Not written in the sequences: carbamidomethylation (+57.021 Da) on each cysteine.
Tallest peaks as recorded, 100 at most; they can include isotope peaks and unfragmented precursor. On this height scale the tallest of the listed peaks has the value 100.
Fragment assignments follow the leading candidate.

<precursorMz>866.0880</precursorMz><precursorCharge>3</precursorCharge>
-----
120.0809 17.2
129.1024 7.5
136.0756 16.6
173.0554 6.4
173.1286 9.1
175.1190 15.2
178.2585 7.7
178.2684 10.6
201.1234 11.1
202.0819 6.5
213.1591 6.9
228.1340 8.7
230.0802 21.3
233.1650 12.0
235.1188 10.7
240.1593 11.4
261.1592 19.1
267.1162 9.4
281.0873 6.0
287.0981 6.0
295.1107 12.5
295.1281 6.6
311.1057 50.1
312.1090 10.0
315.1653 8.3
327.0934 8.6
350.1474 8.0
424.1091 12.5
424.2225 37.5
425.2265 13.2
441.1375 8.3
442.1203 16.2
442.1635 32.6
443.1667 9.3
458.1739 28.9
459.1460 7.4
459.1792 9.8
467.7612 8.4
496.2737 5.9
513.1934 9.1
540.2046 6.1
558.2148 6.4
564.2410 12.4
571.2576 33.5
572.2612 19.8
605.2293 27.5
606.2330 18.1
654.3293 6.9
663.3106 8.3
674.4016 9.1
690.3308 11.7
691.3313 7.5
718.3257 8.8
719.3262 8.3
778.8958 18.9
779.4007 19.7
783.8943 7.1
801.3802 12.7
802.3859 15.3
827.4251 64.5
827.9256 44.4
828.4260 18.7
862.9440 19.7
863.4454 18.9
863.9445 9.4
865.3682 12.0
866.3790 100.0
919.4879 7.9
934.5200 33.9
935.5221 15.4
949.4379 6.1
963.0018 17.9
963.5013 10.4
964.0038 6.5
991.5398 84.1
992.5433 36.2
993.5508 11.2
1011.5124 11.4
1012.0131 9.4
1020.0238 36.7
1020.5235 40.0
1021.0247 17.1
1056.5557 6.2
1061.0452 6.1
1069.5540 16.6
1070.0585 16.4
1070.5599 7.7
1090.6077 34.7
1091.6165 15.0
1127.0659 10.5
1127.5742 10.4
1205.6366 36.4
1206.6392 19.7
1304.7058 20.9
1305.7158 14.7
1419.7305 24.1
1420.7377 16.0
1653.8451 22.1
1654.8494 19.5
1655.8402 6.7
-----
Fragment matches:
y1 +R: 175.1190
y5: 674.4016
y7 +PY: 934.5200
y7 2+: 467.7612
y8 +G: 991.5398
y8 2+: 496.2737
y9 +V: 1090.6077
y10 +D: 1205.6366
y11 +V: 1304.7058
y12 +D: 1419.7305
y13 2+ +H: 778.8958
y14 +P: 1653.8451
y14 2+: 827.4251
y15 2+ +A: 862.9440
y16 2+ +L: 919.4879
y17 2+ +S: 963.0018
y18 2+ +N: 1020.0238
y19 2+ +V: 1069.5540
y20 2+ +D: 1127.0659
b2 +GN(deam): 173.0554
b3 +G: 230.0802
b5 +ND: 459.1460
b6 +V: 558.2148
y18-NH3 2+: 1011.5124
y19-NH3 2+: 1061.0452
b4-NH3: 327.0934
b5-H2O: 441.1375
b5-NH3: 442.1203
b6-H2O: 540.2046
a3: 202.0819
internal SL-CO: 173.1286
internal SL: 201.1234
internal PH: 235.1188
internal N(deam)GN: 287.0981
internal NSL: 315.1653
internal PHD: 350.1474
internal PHDVD: 564.2410
internal PHDVDV: 663.3106
immonium Y: 136.0756
y13 2+ M+1: 779.4007
y14 2+ M+1: 827.9256
y14 2+ M+2: 828.4260
y15 2+ M+1: 863.4454
y15 2+ M+2: 863.9445
y7 M+1: 935.5221
y17 2+ M+1: 963.5013
y17 2+ M+2: 964.0038
y8 M+1: 992.5433
y8 M+2: 993.5508
y18-NH3 2+ M+1: 1012.0131
y18 2+ M+1: 1020.5235
y18 2+ M+2: 1021.0247
y19 2+ M+1: 1070.0585
y19 2+ M+2: 1070.5599
y9 M+1: 1091.6165
y20 2+ M+1: 1127.5742
y10 M+1: 1206.6392
y11 M+1: 1305.7158
y12 M+1: 1420.7377
y14 M+1: 1654.8494
y14 M+2: 1655.8402
Assignment: GN(deam)GNDVNSLAPHDVDVGPYCLLLR
Confidence: 98%
PTMs: deamidation on N2
Molecular formula: C111H174N32O38S
Calculated mass: 2595.2388 Da
Mass error: +1.3 ppm
Matched intensity: 62%
Backbone bonds with an ion: 18 of 23
From protein: Protein WHI4 (WHI4, Q07655)
Measured neutral mass: 2595.242 Da
Residues whose order the peaks leave open: G1-N2, P18-Y19, C20-L23

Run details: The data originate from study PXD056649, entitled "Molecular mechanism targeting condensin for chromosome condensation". Taxonomy: Saccharomyces cerevisiae. Recorded for this sample: material: recombinant full-length Sgo1 with condensin holo-complex; treatment: BS3 crosslinking; extract: gel band, GluC then trypsin digest. Cleaved with trypsin. Measurements were performed with Orbitrap Fusion Lumos as the instrument.